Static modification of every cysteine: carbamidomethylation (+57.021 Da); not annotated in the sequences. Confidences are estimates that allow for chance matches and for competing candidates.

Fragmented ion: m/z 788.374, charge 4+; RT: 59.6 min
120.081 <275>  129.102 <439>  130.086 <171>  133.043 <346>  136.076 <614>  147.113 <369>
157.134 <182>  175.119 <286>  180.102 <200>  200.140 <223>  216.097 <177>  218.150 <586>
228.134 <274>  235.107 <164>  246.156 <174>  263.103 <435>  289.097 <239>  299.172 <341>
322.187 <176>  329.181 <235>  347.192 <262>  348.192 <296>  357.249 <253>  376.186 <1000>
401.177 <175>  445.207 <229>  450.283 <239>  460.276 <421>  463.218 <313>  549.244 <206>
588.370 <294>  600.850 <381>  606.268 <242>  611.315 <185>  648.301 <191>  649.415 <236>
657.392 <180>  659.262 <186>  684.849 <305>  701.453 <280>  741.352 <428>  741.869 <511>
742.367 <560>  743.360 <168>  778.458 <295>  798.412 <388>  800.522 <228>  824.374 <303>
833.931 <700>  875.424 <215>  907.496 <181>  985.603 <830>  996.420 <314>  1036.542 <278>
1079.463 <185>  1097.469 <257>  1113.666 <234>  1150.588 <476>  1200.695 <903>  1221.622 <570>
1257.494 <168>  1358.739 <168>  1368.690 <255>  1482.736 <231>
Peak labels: 175.119: y1, 322.187: y2, 450.283: y3, 649.415: y5, 778.458: y6, 907.496: y7, 1036.542: y8, 1150.588: y9, 1221.622: y10, 611.315: y10²⁺, 1368.690: y11, 684.849: y11²⁺, 1482.736: y12, 741.869: y12²⁺, 798.412: y13²⁺, 833.931: y14²⁺, 606.268: b5, 824.374: b7, 996.420: b9, 1097.469: b10, 549.244: b10²⁺, 1257.494: b11, 1079.463: b10-H2O, 299.172: int. QVA, 329.181: int. EAK, 120.081: F immonium, 133.043: C(cam) immonium, 136.076: Y immonium, 742.367: y12²⁺ iso1
What it could be: {"GYFHTFAGDTCQVALNFANEEEAKKFR": "99%"}
Theoretical neutral mass: 3149.4665 Da
Explained intensity: 45%
Bonds covered: 18 of 26
Precursor neutral mass: 3149.467 Da
Order not shown by the fragments: G1-T5, F6-A7, G8-D9, Q12-V13, A23-K24

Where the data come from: The sample is from Homo sapiens. Conditions of this sample: clinical group: histologically normal; time: fetal; material: ovary; extract: basic reversed-phase peptide fractionation; method: basic reversed-phase fractionation, LTQ Orbitrap Elite; fraction: 16. The digest was prepared with trypsin. The experiment used HCD for fragmentation.